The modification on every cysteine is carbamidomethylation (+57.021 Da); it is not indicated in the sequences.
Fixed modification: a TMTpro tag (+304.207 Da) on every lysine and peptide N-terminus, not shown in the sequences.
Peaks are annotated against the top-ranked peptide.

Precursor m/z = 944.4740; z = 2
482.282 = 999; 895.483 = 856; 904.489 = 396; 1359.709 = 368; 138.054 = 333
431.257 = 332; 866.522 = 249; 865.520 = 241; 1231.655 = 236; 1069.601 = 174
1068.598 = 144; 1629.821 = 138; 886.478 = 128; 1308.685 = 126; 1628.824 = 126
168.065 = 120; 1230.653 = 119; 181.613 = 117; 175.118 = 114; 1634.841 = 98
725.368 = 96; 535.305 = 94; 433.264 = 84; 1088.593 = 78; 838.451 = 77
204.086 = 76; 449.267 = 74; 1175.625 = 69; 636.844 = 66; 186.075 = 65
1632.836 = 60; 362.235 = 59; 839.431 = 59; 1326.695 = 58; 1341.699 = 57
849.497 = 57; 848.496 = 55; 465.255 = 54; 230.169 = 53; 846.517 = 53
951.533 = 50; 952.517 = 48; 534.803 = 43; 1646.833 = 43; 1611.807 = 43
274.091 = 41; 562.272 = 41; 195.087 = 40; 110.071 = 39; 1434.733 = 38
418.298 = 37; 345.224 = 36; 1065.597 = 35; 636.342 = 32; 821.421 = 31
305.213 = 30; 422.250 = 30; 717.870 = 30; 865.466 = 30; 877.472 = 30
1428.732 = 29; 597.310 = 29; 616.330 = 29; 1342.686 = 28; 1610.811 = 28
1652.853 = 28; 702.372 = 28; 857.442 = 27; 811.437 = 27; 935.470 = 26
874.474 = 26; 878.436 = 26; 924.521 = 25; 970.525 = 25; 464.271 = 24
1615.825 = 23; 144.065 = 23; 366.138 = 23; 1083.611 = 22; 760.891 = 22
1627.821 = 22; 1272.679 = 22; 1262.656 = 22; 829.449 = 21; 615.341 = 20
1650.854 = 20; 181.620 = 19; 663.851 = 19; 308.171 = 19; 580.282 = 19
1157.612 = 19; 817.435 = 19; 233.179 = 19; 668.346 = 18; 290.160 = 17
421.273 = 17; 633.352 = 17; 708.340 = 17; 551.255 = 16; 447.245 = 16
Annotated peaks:
175.118 → y1 +R
345.224 → y3 +GL
482.282 → y4 +H
597.310 → y5 +D
668.346 → y6 +A
725.368 → y7 +G
838.451 → y8 +L
951.533 → y9 +L
1088.593 → y10 +H
1175.625 → y11 +S
1262.656 → y12 +S
1359.709 → y13 +P
362.235 → b1 +G
464.271 → y4-H2O
465.255 → y4-NH3
580.282 → y5-NH3
708.340 → y7-NH3
821.421 → y8-NH3
1157.612 → y11-H2O
1341.699 → y13-H2O
1342.686 → y13-NH3
1428.732 → y14-H3PO4
431.257 → b2-H3PO4
615.341 → b4-H3PO4
702.372 → b5-H3PO4
839.431 → b6-H3PO4
952.517 → b7-H3PO4
1065.597 → b8-H3PO4
1308.685 → b11-H3PO4
895.483 → prec-H3PO4++
935.470 → prec-H2O++
195.087 → internal HG
308.171 → internal HGL
110.071 → Imm-H
305.213 → intact tag
Candidates:
1. GS[Phospho]PSSHLLGADHGLR, near certain
Elemental formula: C71[13C]7H128N23[15N]2O27P; Theoretical neutral mass: 1886.9325 Da; Error: +0.5 ppm; Explained intensity: 47%; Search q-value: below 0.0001; From protein: Pre-mRNA-processing factor 40 homolog B (PRPF40B, Q6NWY9); Protein positions: 763-777; Residues whose order the peaks leave open: G13-L14

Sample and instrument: The sample material stems from Homo sapiens. Sample conditions: strain: RPE1; material: cells; tmt mix: wild type and Cdh1 mutant, barasertib and untreated. The digesting enzyme was trypsin. Mass spectrometer Orbitrap Eclipse, fragmentation HCD.